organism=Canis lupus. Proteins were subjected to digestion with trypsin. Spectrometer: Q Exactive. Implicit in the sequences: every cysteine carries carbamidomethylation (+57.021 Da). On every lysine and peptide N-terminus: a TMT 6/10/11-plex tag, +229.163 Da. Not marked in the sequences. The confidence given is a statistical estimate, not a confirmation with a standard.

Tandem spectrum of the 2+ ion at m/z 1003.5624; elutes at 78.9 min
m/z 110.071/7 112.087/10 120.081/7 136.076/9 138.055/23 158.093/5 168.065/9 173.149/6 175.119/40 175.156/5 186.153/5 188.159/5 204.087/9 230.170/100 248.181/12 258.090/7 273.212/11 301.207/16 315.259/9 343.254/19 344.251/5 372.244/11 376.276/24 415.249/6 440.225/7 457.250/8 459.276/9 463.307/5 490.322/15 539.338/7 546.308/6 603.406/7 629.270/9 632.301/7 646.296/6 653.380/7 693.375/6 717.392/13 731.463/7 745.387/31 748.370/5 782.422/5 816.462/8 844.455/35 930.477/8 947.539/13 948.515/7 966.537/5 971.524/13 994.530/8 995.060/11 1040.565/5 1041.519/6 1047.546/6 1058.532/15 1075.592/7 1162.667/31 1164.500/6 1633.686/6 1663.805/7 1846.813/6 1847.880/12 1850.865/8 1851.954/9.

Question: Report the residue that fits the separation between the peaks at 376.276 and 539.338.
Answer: The spacing comes out at 163.062. That corresponds to tyrosine (Y), residue mass 163.063.

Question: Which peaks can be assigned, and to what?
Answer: 376.276 is y1; 539.338 is y2; 653.380 is y3; 782.422 is y4; 966.537 is y6; 1162.667 is y8; 415.249 is b2; 632.301 is b4; 745.387 is b5; 844.455 is b6; 1040.565 is b8; 717.392 is a5; 816.462 is a6; 136.076 is imm Y; 230.170 is intact tag

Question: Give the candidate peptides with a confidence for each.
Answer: GQCGLVPVLAENYK [confident]

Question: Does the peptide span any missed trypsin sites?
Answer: Zero.

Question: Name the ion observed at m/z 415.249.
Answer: The ion at m/z 415.249 is b2, corresponding to the first 2 residues (GQ), charge 1+.

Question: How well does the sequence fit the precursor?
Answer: m/z calculated: 1003.5609. Resulting error: +1.5 ppm.